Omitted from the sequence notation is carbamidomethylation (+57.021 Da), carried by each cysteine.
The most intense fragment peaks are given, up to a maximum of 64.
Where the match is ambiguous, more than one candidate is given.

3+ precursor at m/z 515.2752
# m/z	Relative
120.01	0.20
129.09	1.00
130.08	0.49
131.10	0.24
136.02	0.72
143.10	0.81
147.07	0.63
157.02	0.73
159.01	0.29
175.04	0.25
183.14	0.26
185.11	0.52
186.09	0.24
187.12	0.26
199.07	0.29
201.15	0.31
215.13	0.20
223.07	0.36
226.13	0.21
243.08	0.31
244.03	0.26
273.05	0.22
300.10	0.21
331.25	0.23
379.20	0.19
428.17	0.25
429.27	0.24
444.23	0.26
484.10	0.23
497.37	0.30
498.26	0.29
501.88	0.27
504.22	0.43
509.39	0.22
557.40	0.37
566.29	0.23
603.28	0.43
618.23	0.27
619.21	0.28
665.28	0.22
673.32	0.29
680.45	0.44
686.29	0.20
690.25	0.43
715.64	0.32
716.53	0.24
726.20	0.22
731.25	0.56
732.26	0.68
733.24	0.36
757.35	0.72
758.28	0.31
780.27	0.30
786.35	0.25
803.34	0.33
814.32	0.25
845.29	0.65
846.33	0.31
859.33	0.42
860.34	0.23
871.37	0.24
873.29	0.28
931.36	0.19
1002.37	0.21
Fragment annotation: y1 175.04, y4 504.22, y5 619.21, y6 690.25, y7 803.34, y8 931.36, y9 1002.37, y9++ 501.88, y10++ 566.29, y12++ 680.45, y13++ 715.64, b2 185.11, b3 300.10, b8++ 428.17, y6-NH3 673.32, a2 or y1-H2O 157.02, parent-H2O+++ 509.39
Putative peptide: IADLEAQLADSKNR (near certain)
Modified residues: none | Formula: C64H110N20O24 | Precursor mass error: +2.3 ppm | Explained intensity: 25% | Cleavages seen: 11 of 13

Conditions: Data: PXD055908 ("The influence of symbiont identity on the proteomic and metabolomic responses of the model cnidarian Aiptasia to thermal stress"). The sample was sourced from Exaiptasia diaphana. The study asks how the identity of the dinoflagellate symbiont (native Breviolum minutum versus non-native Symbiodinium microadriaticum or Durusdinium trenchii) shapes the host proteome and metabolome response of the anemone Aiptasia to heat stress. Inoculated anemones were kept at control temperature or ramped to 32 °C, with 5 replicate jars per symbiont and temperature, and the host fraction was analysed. The sample: material: host tissue fraction (symbionts removed). Proteolysis was carried out with trypsin. The instrument was Orbitrap Fusion Lumos, and the fragmentation method was HCD. Fragment m/z values are accurate only to about 0.5.